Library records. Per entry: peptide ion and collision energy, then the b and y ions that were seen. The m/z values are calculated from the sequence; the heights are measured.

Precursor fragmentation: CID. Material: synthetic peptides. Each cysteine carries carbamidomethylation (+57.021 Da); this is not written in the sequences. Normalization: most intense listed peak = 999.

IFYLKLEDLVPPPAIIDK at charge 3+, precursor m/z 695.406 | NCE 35
<peaks>
- 261.160 : 10 <b2>
- 328.703 : 10 <y6(2+)>
- 377.229 : 50 <y7(2+)>
- 424.223 : 20 <b3>
- 425.755 : 669 <y8(2+)>
- 475.289 : 30 <y9(2+)>
- 537.307 : 30 <b4>
- 568.324 : 120 <b9(2+)>
- 617.858 : 330 <b10(2+)>
- 656.398 : 60 <y6>
- 665.402 : 50 <b5>
- 666.384 : 40 <b11(2+)>
- 753.451 : 60 <y7>
- 850.503 : 999 <y8>
- 912.529 : 60 <y16(2+)>
- 949.572 : 10 <y9>
- 1022.556 : 20 <b8>
- 1135.640 : 160 <b9>
- 1234.708 : 270 <b10>
</peaks>

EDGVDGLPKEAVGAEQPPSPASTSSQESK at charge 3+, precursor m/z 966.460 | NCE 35
<peaks>
- 511.243 : 30 <y10(2+)>
- 556.267 : 10 <b11(2+)>
- 573.215 : 10 <b6>
- 578.278 : 20 <y5>
- 603.286 : 20 <y12(2+)>
- 634.312 : 30 <b13(2+)>
- 651.812 : 999 <y13(2+)>
- 665.310 : 30 <y6>
- 669.830 : 40 <b14(2+)>
- 686.299 : 70 <b7>
- 715.842 : 30 <y14(2+)>
- 734.352 : 40 <b15(2+)>
- 766.358 : 50 <y7>
- 780.363 : 40 <y15(2+)>
- 798.381 : 210 <b16(2+)>
- 815.881 : 20 <y16(2+)>
- 844.392 : 70 <y17(2+)>
- 846.907 : 30 <b17(2+)>
- 853.390 : 70 <y8>
- 893.926 : 50 <y18(2+)>
- 911.447 : 60 <b9>
- 924.427 : 40 <y9>
- 929.445 : 60 <y19(2+)>
- 938.950 : 80 <b19(2+)>
- 993.966 : 20 <y20(2+)>
- 1021.480 : 130 <y10>
- 1022.995 : 50 <b21(2+)>
- 1040.490 : 20 <b10>
- 1058.014 : 10 <y21(2+)>
- 1066.511 : 20 <b22(2+)>
- 1106.540 : 140 <y22(2+)>
- 1108.512 : 20 <y11>
- 1111.527 : 30 <b11>
- 1117.035 : 20 <b23(2+)>
- 1160.551 : 20 <b24(2+)>
- 1191.593 : 60 <y24(2+)>
- 1205.564 : 90 <y12>
- 1210.595 : 60 <b12>
- 1249.106 : 70 <y25(2+)>
- 1267.616 : 20 <b13>
- 1268.096 : 20 <b26(2+)>
- 1302.617 : 360 <y13>
- 1327.151 : 10 <y27(2+)>
- 1332.617 : 20 <b27(2+)>
- 1338.654 : 20 <b14>
- 1430.676 : 20 <y14>
- 1467.696 : 40 <b15>
- 1595.755 : 210 <b16>
</peaks>

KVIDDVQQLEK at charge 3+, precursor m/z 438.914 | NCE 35
<peaks>
- 147.113 : 120 <y1>
- 228.171 : 40 <b2>
- 228.644 : 30 <b4(2+)>
- 259.153 : 60 <y4(2+)>
- 276.155 : 160 <y2>
- 286.158 : 20 <b5(2+)>
- 323.182 : 509 <y5(2+)>
- 335.692 : 370 <b6(2+)>
- 341.255 : 100 <b3>
- 372.716 : 260 <y6(2+)>
- 389.239 : 250 <y3>
- 399.721 : 300 <b7(2+)>
- 430.230 : 380 <y7(2+)>
- 456.282 : 40 <b4>
- 463.751 : 150 <b8(2+)>
- 487.743 : 60 <y8(2+)>
- 517.298 : 519 <y4>
- 520.293 : 300 <b9(2+)>
- 544.285 : 130 <y9(2+)>
- 571.309 : 999 <b5>
- 584.814 : 659 <b10(2+)>
- 593.819 : 20 <y10(2+)>
- 645.357 : 919 <y5>
- 670.377 : 400 <b6>
- 744.425 : 40 <y6>
- 798.436 : 40 <b7>
- 926.494 : 30 <b8>
</peaks>

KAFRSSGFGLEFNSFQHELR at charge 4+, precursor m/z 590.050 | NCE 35
<peaks>
- 277.656 : 30 <y4(2+)>
- 288.203 : 100 <y2>
- 415.219 : 30 <y6(2+)>
- 417.246 : 50 <y3>
- 441.235 : 30 <b8(2+)>
- 458.735 : 60 <y7(2+)>
- 469.746 : 20 <b9(2+)>
- 503.309 : 30 <b4>
- 510.256 : 20 <b14(3+)>
- 515.757 : 70 <y8(2+)>
- 526.288 : 80 <b10(2+)>
- 541.935 : 20 <y13(3+)>
- 554.305 : 140 <y4>
- 559.279 : 10 <b15(3+)>
- 647.652 : 80 <b17(3+)>
- 653.812 : 100 <y10(2+)>
- 664.343 : 50 <b12(2+)>
- 670.998 : 10 <y17(3+)>
- 682.363 : 120 <y5>
- 690.666 : 120 <b18(3+)>
- 710.354 : 50 <y11(2+)>
- 720.020 : 320 <y18(3+)>
- 721.365 : 60 <b13(2+)>
- 734.394 : 10 <b7>
- 738.865 : 160 <y12(2+)>
- 743.699 : 999 <y19(3+)>
- 764.881 : 70 <b14(2+)>
- 812.399 : 20 <y13(2+)>
- 829.432 : 50 <y6>
- 838.415 : 30 <b15(2+)>
- 881.463 : 10 <b8>
- 902.444 : 30 <b16(2+)>
- 916.464 : 40 <y7>
- 1030.506 : 10 <y8>
- 1035.495 : 10 <b18(2+)>
</peaks>

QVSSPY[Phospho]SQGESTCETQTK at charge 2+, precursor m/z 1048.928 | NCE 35
<peaks>
- 376.219 : 30 <y3>
- 477.267 : 110 <y4>
- 542.235 : 30 <y9(2+)>
- 606.309 : 90 <y5>
- 742.281 : 50 <b6>
- 766.340 : 170 <y6>
- 829.313 : 60 <b7>
- 848.332 : 999 <y14(2+)>
- 867.388 : 220 <y7>
- 891.848 : 410 <y15(2+)>
- 935.364 : 330 <y16(2+)>
- 954.420 : 529 <y8>
- 957.371 : 110 <b8>
- 984.898 : 110 <y17(2+)>
- 1014.393 : 120 <b9>
- 1083.462 : 120 <y9>
- 1140.484 : 829 <y10>
- 1143.435 : 90 <b10>
- 1230.467 : 20 <b11>
- 1268.542 : 150 <y11>
- 1331.515 : 20 <b12>
- 1355.574 : 360 <y12>
- 1598.604 : 10 <y13>
- 1620.588 : 40 <b14>
- 1695.657 : 200 <y14>
- 1782.689 : 80 <y15>
- 1869.721 : 80 <y16>
</peaks>

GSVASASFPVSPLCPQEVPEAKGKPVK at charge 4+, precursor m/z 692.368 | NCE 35
<peaks>
- 244.129 : 30 <b3>
- 315.166 : 90 <b4>
- 343.234 : 20 <y3>
- 364.245 : 30 <y7(2+)>
- 402.198 : 100 <b5>
- 428.766 : 20 <y8(2+)>
- 437.254 : 30 <y12(3+)>
- 469.605 : 260 <y13(3+)>
- 471.329 : 20 <y4>
- 473.235 : 100 <b6>
- 477.293 : 60 <y9(2+)>
- 522.948 : 100 <y14(3+)>
- 526.827 : 80 <y10(2+)>
- 528.350 : 30 <y5>
- 560.267 : 70 <b7>
- 591.348 : 30 <y11(2+)>
- 592.994 : 400 <y16(3+)>
- 622.005 : 999 <y17(3+)>
- 655.377 : 100 <y12(2+)>
- 656.445 : 140 <y6>
- 703.904 : 769 <y13(2+)>
- 707.336 : 160 <b8>
- 727.482 : 10 <y7>
- 736.401 : 450 <y20(3+)>
- 765.412 : 669 <y21(3+)>
- 783.919 : 390 <y14(2+)>
- 789.091 : 90 <y22(3+)>
- 804.389 : 30 <b9>
- 818.102 : 929 <y23(3+)>
- 840.461 : 70 <y15(2+)>
- 841.781 : 769 <y24(3+)>
- 856.525 : 40 <y8>
- 874.804 : 110 <y25(3+)>
- 888.987 : 809 <y16(2+)>
- 903.457 : 110 <b10>
- 932.503 : 989 <y17(2+)>
- 953.578 : 80 <y9>
- 982.038 : 80 <y18(2+)>
- 990.489 : 120 <b11>
- 1030.564 : 250 <y19(2+)>
- 1181.689 : 10 <y11>
- 1183.133 : 10 <y22(2+)>
- 1200.626 : 30 <b13>
- 1360.657 : 30 <b14>
</peaks>

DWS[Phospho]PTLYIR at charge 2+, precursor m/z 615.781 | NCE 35
<peaks>
- 288.203 : 40 <y2>
- 302.114 : 140 <b2>
- 451.266 : 130 <y3>
- 465.228 : 20 <y7(2+)>
- 469.112 : 80 <b3>
- 558.268 : 100 <y8(2+)>
- 564.350 : 40 <y4>
- 566.165 : 999 <b4>
- 665.398 : 20 <y5>
- 762.451 : 190 <y6>
- 780.296 : 10 <b6>
- 929.449 : 180 <y7>
- 943.360 : 10 <b7>
- 1056.444 : 10 <b8>
</peaks>